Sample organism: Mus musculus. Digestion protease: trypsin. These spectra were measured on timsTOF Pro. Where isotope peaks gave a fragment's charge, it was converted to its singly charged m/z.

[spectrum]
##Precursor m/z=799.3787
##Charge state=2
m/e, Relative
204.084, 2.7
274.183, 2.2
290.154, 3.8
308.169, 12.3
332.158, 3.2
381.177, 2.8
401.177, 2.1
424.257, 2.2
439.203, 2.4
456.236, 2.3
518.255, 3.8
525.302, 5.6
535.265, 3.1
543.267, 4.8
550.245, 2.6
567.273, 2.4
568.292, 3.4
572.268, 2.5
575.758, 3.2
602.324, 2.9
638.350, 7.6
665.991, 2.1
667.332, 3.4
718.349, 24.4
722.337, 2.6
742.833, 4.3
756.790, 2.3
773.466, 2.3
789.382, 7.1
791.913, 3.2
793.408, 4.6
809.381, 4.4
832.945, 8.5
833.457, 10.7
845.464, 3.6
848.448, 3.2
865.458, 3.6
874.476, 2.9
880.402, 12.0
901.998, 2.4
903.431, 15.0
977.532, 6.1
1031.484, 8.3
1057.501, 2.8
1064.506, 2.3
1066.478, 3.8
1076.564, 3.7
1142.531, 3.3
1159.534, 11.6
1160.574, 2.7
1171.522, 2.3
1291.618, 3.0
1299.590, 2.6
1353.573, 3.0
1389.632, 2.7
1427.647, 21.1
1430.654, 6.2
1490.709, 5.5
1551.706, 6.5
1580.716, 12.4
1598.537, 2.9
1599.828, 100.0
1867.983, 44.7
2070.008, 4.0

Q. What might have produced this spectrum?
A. LGHMQQGGAPSPFDR - secure

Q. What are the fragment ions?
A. b3-H2O 290.154, b3 308.169, int SPF 332.158, b4 439.203, b5-NH3 550.245, b5 567.273, b12-H2O++ 572.268, y6 718.349, y14++ 742.833, y7 789.382, b8 809.381, b9 880.402, y9 903.431, y10 1031.484, b11 1064.506, y11-NH3 1142.531, y11 1159.534, y13 1427.647